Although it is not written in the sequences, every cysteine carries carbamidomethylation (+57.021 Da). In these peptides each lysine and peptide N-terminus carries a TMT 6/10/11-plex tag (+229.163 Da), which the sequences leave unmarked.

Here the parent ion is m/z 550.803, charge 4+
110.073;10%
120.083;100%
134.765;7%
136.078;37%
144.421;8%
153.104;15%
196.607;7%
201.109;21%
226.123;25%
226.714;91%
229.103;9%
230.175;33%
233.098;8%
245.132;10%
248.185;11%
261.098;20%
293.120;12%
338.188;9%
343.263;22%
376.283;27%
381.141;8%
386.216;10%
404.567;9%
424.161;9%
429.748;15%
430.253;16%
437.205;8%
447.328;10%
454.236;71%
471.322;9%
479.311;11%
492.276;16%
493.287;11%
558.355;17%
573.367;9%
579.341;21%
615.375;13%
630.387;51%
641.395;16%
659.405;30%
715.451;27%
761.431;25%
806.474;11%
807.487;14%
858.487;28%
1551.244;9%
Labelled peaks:
120.083  Imm-F
136.078  Imm-Y
201.109  PM-CO internal
229.103  PM internal
230.175  tag ion
233.098  ME-CO internal
261.098  ME internal
293.120  EY internal
343.263  b1
376.283  y1
424.161  MEY internal
429.748  y7++
430.253  y7++ isotope
471.322  b3
558.355  b4
573.367  y4
630.387  y5
641.395  b5-H2O
659.405  b5
761.431  y6
806.474  b6
858.487  y7
ID: LAGSTFMEYLPMGGS[Dehydrated]AK
Chance of being right: 85%
Molecular formula: C94[13C]8H160N20[15N]2O27S2; Share of listed intensity explained: 55%; Bond coverage: 10 of 16

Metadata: The sample comes from Arabidopsis thaliana. Protease for the digest: trypsin. The instrument in this experiment was Q Exactive; ions were fragmented by HCD.